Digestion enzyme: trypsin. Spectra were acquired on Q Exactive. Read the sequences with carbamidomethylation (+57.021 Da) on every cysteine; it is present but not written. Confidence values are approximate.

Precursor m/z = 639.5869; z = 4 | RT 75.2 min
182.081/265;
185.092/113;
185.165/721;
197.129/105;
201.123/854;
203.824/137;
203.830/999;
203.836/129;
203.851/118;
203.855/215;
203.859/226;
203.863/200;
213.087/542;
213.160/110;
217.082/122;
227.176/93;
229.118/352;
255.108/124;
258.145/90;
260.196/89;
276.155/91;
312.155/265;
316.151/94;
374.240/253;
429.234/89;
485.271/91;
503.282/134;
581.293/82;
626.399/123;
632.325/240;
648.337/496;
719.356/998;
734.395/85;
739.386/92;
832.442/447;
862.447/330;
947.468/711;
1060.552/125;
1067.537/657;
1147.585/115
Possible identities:
  DRLGNVRPICNLSIDLSEENLK 90%
Monoisotopic mass: 2554.3173 Da; Intensity explained: 40%; Backbone bonds with an ion: 10 of 21; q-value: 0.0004; Order taken from the database: D1-N11, L21-K22
Fragment matches:
- 255.108: b2-NH3
- 260.196: y2
- 316.151: internal-SID
- 374.240: y3
- 429.234: internal-LSID
- 485.271: y4-H2O
- 503.282: y4
- 632.325: y5
- 648.337: b11(2+)
- 719.356: y6
- 739.386: b13-H2O(2+)
- 832.442: y7
- 862.447: b15(2+)
- 947.468: y8
- 1060.552: y9
- 1147.585: y10